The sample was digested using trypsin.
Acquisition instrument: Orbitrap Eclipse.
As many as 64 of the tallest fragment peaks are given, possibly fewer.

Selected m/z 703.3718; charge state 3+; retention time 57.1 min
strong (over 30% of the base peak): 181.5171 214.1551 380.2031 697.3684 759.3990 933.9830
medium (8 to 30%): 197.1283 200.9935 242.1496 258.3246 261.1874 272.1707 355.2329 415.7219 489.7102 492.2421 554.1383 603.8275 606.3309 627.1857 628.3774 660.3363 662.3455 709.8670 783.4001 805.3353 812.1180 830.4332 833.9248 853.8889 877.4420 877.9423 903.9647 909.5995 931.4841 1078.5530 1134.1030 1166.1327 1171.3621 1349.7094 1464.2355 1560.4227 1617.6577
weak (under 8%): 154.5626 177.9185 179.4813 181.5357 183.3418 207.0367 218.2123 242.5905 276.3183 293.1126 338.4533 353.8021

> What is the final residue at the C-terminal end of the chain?
R (arginine).

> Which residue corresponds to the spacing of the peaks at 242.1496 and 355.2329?
The spacing of 113.0833 matches leucine or isoleucine (L/I), whose residue mass is 113.0841.

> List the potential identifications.
#1 QLLSTFPDKFTAPGITTDR: 99%

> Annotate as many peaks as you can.
759.3990 = y7; 697.3684 = parent-18^3; 380.2031 = y7^2; 214.1551 = a2; 933.9830 = y17^2; 877.9423 = y16^2 13C; 931.4841 = y9; 709.8670 = y13^2; 242.1496 = b2; 660.3363 = PDKFTA internal; 1078.5530 = y10; 877.4420 = y16^2; 783.4001 = y14^2; 662.3455 = y6; 492.2421 = y4; 830.4332 = y8; 833.9248 = y15^2; 415.7219 = y8^2; 1349.7094 = b12; 355.2329 = b3; 603.8275 = y11^2